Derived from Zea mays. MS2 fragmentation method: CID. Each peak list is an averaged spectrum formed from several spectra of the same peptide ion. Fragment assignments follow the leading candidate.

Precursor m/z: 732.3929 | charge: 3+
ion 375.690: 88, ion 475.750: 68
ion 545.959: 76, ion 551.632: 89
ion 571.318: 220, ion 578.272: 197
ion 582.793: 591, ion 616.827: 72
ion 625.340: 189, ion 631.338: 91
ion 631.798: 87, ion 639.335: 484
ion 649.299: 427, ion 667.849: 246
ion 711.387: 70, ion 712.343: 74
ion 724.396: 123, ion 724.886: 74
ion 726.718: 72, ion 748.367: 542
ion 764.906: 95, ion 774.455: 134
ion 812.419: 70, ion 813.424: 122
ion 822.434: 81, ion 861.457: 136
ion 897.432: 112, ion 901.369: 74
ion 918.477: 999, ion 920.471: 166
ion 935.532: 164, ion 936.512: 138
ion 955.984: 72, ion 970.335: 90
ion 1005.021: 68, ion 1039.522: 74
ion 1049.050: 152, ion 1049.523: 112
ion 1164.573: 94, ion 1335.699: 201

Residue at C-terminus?
That is lysine (K).

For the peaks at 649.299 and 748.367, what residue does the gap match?
The gap is 99.068, which matches valine (V), residue mass 99.068.

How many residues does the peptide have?
Peptide length = 20 residues.

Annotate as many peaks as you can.
b5 571.318, y4 578.272, b11++ 582.793, b12++ 639.335, y5 649.299, b13++ 667.849, b14++ 724.396, b14++ M+1 724.886, p-NH3+++ 726.718, y6 748.367, b15-H2O++ 764.906, b8 822.434, y7 861.457, y8 918.477, b9 935.532, y18++ 1005.021, y19-H2O++ 1039.522, b11 1164.573

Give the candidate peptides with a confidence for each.
1. VSVERPPGINDIGIVAWNMK, 0.99

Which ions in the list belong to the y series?
y4, y5, y6, y7, y8 and y18.

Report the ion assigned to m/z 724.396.
m/z: 724.396 | Ion: b14++ | Description: the first 14 residues (VSVERPPGINDIGI), charge 2+